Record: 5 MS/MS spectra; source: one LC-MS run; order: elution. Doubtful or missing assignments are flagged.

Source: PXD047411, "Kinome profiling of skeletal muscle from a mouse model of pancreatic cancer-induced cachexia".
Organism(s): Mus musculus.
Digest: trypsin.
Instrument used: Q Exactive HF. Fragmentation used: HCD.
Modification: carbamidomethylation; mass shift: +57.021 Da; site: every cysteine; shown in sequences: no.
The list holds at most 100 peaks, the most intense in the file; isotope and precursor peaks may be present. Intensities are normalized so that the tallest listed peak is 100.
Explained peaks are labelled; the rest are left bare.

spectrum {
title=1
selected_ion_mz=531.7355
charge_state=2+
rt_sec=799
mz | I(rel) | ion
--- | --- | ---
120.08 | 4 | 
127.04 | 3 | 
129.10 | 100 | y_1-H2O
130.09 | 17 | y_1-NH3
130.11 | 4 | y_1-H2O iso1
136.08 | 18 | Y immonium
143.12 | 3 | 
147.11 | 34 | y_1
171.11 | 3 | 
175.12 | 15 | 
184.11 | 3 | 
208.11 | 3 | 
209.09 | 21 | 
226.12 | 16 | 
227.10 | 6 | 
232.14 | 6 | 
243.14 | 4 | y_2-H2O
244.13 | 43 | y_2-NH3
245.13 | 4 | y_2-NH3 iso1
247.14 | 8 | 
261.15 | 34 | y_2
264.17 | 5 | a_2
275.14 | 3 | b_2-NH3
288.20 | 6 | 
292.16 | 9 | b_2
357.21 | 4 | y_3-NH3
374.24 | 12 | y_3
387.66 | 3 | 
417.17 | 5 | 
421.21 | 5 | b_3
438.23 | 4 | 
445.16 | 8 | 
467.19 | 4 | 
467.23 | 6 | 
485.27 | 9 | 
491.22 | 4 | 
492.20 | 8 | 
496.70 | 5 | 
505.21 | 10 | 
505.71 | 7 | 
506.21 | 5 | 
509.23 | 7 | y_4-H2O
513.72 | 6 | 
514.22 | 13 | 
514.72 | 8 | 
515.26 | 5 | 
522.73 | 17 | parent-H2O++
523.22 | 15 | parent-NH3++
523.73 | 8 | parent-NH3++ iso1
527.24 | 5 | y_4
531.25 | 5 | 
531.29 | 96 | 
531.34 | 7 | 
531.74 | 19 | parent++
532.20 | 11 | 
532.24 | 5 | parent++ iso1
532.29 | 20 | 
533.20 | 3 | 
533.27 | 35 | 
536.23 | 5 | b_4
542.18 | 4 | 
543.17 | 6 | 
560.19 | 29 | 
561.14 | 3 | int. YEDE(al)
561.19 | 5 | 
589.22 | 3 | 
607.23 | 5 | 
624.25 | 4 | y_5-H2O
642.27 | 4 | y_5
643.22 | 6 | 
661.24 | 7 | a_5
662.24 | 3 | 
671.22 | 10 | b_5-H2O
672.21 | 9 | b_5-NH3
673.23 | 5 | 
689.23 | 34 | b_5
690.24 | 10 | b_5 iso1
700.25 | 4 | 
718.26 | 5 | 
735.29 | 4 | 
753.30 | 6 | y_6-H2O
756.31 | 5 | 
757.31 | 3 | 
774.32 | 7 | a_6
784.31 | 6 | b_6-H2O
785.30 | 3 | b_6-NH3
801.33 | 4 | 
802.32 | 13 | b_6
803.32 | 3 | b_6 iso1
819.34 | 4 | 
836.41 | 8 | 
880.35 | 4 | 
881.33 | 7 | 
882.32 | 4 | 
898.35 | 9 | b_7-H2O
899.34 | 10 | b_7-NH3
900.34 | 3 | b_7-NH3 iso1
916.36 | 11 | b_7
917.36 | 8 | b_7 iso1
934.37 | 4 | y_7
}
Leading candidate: KYEDEINK with an aluminium ion in place of three protons (+23.958 Da) (unlocalised)
Conf.: highly likely, 90%

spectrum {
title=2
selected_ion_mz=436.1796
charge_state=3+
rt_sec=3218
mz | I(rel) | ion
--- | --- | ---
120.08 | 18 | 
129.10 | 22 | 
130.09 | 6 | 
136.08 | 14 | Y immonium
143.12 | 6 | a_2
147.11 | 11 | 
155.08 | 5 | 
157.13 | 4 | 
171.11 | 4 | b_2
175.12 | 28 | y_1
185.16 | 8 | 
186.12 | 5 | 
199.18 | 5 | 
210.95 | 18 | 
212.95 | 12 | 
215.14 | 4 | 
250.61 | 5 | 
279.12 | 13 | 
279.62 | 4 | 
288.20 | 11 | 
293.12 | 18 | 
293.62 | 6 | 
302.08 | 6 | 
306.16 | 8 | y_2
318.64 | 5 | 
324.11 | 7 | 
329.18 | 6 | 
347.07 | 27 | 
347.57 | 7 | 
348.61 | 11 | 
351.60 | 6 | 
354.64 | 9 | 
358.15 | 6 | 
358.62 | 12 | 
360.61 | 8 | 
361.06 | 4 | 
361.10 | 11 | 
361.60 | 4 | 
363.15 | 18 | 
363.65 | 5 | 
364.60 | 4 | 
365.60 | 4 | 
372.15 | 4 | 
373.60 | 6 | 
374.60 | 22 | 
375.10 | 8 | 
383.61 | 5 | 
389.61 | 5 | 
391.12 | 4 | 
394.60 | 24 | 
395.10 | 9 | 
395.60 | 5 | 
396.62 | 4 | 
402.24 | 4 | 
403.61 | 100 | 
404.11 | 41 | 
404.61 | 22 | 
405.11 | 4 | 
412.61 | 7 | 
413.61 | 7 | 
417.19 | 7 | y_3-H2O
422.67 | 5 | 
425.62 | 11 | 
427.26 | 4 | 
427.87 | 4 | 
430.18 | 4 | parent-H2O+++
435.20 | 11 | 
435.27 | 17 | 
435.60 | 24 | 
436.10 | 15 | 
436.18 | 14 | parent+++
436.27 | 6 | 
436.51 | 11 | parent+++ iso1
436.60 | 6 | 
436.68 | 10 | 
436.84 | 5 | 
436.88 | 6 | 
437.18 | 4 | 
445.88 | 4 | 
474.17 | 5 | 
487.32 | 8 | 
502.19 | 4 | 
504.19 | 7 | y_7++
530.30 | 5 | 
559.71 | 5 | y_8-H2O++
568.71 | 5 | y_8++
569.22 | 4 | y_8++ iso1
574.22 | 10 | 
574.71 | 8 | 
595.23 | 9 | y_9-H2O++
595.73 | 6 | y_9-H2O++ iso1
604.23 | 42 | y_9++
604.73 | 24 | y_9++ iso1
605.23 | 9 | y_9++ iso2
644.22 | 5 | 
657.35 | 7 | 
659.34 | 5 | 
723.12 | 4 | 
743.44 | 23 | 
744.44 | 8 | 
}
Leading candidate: VAELYEEEMR with a calcium ion in place of two protons (+37.947 Da); the site is not settled
Conf.: highly likely, 90%

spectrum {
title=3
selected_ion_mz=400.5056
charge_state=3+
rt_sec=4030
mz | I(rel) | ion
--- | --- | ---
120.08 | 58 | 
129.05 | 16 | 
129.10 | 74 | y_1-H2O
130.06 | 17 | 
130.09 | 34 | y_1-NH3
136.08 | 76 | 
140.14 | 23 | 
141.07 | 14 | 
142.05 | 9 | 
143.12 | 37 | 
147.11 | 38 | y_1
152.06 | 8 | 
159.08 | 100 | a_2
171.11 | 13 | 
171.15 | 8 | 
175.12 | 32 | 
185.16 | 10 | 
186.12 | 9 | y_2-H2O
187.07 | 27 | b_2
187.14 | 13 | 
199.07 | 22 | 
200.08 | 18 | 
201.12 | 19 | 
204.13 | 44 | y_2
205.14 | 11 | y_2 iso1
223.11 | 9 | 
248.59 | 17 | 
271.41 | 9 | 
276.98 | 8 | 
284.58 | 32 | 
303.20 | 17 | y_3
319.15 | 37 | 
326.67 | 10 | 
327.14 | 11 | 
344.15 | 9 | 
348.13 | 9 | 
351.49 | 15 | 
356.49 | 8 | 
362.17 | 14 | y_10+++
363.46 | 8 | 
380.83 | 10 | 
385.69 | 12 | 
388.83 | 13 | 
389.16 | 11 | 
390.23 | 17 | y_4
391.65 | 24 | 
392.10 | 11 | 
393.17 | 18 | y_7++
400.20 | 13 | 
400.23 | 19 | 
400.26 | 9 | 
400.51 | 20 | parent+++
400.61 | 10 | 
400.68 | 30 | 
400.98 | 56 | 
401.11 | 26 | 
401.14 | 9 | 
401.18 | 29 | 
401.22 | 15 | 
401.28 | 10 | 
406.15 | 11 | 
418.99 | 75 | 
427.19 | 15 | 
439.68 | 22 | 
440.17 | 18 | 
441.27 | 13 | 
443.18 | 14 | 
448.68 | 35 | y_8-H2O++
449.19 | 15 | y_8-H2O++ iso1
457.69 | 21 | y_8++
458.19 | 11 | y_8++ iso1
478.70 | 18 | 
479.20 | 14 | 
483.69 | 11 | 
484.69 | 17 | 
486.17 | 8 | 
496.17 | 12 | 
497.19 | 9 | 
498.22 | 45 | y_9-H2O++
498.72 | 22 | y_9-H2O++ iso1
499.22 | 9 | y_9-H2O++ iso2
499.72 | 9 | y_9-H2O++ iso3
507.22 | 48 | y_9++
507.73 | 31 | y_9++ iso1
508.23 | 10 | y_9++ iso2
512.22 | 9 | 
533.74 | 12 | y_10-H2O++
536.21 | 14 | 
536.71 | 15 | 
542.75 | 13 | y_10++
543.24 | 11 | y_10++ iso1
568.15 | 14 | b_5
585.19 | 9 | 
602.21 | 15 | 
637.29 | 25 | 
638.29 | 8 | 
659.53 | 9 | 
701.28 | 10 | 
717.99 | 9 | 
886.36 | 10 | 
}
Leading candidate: DAVEDLESVGK plus a calcium ion in place of two protons (+37.947 Da), site not determined
Conf.: highly likely, 90%

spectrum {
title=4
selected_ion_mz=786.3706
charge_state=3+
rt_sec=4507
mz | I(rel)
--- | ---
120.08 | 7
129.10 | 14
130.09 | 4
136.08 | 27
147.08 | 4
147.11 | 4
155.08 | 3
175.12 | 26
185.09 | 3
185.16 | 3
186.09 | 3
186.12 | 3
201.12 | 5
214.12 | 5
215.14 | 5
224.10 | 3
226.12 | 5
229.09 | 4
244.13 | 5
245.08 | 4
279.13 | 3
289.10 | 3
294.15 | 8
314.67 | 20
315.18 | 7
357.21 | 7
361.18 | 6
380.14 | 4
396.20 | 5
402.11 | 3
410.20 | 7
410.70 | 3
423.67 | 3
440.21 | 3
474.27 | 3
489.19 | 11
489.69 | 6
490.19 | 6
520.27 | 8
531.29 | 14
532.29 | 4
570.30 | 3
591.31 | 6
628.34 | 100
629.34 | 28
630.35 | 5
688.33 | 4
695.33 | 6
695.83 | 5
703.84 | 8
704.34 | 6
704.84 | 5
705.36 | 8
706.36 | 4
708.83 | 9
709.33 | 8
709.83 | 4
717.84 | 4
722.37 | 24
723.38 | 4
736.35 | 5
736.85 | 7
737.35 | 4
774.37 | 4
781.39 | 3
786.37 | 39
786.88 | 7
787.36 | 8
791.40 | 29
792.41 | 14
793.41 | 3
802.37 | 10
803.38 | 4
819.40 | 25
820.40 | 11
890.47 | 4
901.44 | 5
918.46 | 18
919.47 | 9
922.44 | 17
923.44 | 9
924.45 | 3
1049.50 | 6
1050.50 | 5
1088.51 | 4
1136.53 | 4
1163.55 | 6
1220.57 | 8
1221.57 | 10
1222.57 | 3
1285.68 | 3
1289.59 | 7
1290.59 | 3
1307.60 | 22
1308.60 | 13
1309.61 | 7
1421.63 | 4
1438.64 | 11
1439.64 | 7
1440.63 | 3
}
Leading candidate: unassigned

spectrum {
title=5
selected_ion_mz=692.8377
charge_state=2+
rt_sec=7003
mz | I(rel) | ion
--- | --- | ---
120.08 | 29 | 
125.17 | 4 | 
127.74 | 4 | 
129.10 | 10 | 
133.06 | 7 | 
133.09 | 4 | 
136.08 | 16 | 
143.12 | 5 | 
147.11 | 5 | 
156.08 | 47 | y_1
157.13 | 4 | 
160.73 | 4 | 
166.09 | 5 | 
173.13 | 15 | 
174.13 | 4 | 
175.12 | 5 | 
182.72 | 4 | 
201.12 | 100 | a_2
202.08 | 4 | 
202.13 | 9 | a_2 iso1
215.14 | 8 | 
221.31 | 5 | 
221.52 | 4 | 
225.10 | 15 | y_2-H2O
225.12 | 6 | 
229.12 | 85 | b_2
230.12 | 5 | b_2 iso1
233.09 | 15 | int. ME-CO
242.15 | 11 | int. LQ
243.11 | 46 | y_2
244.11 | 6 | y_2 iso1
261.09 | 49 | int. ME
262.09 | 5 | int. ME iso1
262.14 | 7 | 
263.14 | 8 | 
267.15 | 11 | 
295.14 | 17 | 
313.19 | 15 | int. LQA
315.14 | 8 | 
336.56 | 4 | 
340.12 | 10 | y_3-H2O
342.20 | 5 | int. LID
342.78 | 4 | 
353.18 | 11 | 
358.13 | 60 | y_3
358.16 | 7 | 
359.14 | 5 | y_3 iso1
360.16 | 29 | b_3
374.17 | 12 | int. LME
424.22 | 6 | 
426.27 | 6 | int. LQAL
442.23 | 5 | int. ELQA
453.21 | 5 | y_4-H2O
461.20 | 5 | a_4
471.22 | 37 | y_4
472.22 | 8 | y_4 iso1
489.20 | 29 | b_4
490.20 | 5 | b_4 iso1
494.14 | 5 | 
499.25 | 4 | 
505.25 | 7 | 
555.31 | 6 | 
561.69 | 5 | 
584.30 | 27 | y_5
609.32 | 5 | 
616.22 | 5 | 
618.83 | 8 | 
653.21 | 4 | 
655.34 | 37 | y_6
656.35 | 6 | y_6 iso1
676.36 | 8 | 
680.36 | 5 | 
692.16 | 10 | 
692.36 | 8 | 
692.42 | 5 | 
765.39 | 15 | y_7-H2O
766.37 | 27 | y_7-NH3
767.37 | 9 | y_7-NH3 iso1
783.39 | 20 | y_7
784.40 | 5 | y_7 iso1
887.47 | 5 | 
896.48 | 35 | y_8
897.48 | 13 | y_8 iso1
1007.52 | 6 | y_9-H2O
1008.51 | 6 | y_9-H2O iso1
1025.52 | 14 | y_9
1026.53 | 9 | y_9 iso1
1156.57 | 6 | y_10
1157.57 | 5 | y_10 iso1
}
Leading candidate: DLMELQALIDSH
Conf.: almost certain, 99%